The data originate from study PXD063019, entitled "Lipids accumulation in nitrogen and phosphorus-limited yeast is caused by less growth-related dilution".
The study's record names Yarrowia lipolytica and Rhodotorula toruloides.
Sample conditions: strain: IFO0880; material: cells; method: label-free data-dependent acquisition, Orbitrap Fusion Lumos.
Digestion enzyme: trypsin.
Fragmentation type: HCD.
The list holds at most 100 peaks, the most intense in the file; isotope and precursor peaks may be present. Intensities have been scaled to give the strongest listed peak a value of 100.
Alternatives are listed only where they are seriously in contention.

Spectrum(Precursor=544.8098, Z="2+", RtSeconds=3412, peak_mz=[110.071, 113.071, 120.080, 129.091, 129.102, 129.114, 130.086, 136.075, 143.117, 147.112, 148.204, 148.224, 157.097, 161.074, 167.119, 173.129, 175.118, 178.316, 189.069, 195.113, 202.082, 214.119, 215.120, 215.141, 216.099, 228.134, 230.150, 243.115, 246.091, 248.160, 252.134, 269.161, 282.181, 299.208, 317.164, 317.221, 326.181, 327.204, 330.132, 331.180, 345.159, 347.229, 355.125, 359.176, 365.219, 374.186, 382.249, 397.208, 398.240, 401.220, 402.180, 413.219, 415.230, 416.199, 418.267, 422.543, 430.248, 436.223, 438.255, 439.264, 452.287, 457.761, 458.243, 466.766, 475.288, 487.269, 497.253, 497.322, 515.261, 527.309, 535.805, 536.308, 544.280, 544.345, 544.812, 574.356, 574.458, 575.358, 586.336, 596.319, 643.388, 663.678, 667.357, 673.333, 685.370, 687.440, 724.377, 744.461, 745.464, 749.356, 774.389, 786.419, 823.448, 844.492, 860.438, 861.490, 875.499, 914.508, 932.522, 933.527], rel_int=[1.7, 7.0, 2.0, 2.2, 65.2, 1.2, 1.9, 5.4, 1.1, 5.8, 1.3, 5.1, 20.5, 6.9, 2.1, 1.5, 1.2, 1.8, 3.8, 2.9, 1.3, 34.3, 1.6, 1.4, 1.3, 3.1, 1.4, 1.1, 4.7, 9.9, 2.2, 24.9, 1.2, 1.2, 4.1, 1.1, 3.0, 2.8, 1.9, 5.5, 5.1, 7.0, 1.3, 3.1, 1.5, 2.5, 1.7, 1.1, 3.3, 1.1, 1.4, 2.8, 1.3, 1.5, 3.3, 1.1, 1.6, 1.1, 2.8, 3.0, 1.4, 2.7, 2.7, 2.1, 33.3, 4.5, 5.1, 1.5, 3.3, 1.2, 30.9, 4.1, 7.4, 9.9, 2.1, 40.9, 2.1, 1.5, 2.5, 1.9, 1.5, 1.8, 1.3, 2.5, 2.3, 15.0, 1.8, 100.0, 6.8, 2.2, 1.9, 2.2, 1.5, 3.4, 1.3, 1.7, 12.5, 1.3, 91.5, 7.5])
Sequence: GVGMGLVGAVTK
Confidence: 99%
Mods: none
Elemental formula: C47H85N13O14S
Share of listed intensity explained: 78%
Bonds covered: 10 of 11
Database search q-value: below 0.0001
Assignments: 744.461 = y8; 932.522 = y10; 129.102 = a2; 574.356 = y6; 214.119 = b3; 475.288 = y5; 535.805 = precursor-18(2+); 157.097 = b2; 687.440 = y7; 875.499 = y9; 248.160 = y2; 933.527 = y10 M+1; 347.229 = y3; 161.074 = internal-GM-28; 745.464 = y8 M+1; 147.112 = y1; 345.159 = b4; 497.253 = b6-18; 246.091 = internal-GMG; 487.269 = a6; 317.164 = a4; 536.308 = precursor-18(2+) M+1; 189.069 = internal-GM; 418.267 = y4; 515.261 = b6; 359.176 = internal-GMGL; 228.134 = internal-VGA; 438.255 = y9(2+); 327.204 = internal-GLVG; 457.761 = y10-18(2+); 374.186 = a5; 466.766 = y10(2+); 544.812 = precursor(2+); 130.086 = y1-17; 596.319 = b7-18; 724.377 = b9-18; 215.120 = b3 M+1; 575.358 = y6 M+1; 823.448 = b10-18; 402.180 = b5; 230.150 = y2-18; 914.508 = y10-18; 401.220 = internal-MGLV